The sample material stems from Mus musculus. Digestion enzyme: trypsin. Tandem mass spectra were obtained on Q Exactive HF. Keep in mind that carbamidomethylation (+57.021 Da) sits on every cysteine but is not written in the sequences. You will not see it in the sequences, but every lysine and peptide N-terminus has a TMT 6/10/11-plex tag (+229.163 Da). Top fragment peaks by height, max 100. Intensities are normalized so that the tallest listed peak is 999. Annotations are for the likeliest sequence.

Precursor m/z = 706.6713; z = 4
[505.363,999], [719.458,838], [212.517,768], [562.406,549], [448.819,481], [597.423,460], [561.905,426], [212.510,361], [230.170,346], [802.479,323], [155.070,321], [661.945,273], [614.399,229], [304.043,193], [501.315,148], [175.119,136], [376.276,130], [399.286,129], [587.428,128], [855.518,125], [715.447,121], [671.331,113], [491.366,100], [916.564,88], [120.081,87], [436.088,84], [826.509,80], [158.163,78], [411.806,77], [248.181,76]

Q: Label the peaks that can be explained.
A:
175.119: y1
230.170: whole tag
399.286: b3 2+
448.819: b4 2+
501.315: y4
505.363: b5 2+
561.905: b6 2+
562.406: b6 2+ M+1
587.428: b1
597.423: b7 2+
614.399: y5
661.945: b8 2+
715.447: y6
719.458: b9 2+
802.479: y7
826.509: b11 2+

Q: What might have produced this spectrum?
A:
1. KPLVIIAEDVDGEALSTLVLNR	99%

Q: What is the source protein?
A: 60 kDa heat shock protein, mitochondrial (Hspd1, P63038), residues 269 to 290.

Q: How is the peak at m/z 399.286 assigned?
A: m/z 399.286 is labelled b3 2+, which refers to the first 3 residues (KPL), charge 2+.

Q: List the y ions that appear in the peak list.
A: y1, y4, y5, y6 and y7.

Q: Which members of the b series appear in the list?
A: b1, b3, b4, b5, b6, b7, b8, b9 and b11.